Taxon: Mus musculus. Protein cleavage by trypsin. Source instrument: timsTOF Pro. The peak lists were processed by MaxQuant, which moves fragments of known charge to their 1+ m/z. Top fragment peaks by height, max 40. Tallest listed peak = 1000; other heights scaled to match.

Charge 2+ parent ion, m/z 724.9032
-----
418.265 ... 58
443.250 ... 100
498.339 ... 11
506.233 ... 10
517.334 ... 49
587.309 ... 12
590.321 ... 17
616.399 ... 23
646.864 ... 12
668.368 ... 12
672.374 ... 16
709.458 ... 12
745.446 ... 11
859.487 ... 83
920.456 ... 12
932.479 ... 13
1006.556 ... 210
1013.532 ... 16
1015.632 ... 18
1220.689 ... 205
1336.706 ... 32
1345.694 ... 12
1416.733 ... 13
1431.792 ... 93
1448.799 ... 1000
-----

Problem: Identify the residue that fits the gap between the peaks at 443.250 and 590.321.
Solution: It works out to 147.071, which fits phenylalanine (F) (residue mass 147.068).

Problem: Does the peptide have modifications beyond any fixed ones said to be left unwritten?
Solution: Yep: hydroxyisobutyrylation on K3.

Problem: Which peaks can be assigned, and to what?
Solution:
m/z 418.265: y4
m/z 443.250: b3
m/z 517.334: y5
m/z 590.321: b4
m/z 616.399: y6
m/z 668.368: y11++
m/z 745.446: y7
m/z 859.487: y8
m/z 932.479: b7
m/z 1006.556: y9
m/z 1013.532: b8-H2O
m/z 1220.689: y10
m/z 1448.799: p

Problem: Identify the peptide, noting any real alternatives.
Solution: LDK[hydroxyisobutyryl]FNEVVSALK
Reliability: very likely

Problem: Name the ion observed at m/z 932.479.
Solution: m/z 932.479 = b7; the first 7 residues (LDKFNEV), charge 1+.

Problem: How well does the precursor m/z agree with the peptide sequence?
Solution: The mass error is -0.3 ppm, as the calculated m/z is 724.9034.